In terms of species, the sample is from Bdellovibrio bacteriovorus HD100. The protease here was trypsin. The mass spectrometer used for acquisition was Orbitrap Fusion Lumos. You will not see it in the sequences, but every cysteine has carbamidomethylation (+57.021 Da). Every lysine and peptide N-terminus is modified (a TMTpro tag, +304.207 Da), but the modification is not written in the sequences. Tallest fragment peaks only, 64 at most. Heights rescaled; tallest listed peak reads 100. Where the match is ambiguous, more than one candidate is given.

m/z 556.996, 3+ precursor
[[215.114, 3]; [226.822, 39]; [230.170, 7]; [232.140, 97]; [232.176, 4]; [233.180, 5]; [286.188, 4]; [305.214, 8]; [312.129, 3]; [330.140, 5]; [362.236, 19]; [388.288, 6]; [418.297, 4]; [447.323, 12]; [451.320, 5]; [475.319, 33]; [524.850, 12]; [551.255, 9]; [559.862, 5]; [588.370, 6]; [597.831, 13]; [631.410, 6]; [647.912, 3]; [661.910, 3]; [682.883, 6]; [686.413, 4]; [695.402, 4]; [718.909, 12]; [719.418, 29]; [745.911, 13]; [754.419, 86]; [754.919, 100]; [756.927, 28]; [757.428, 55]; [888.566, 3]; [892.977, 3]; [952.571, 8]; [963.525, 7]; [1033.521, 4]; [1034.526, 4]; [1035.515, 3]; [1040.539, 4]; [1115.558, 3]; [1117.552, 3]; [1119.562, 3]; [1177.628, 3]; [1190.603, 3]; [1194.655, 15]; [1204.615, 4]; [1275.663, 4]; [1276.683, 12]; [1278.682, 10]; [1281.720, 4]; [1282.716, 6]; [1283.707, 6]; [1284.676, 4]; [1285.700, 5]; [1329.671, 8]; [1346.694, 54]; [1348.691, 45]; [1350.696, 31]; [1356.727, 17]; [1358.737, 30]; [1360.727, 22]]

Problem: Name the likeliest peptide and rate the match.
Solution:
  GLPNKGFDGR 0.99

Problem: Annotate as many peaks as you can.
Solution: 232.14 (y2); 475.32 (b2); 719.42 (b8^2+); 362.24 (b1); 1194.66 (y8); 597.83 (y8^2+); 447.32 (a2); 551.26 (y5); 305.21 (cleaved tag); 963.53 (int. PNKGFD); 588.37 (b6^2+); 559.86 (b5^2+); 330.14 (y3-NH3); 686.41 (b4); 215.11 (y2-NH3); 661.91 (b7^2+); 1177.63 (y8-NH3)

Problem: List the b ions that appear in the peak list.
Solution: b1, b2, b4, b5, b6, b7 and b8.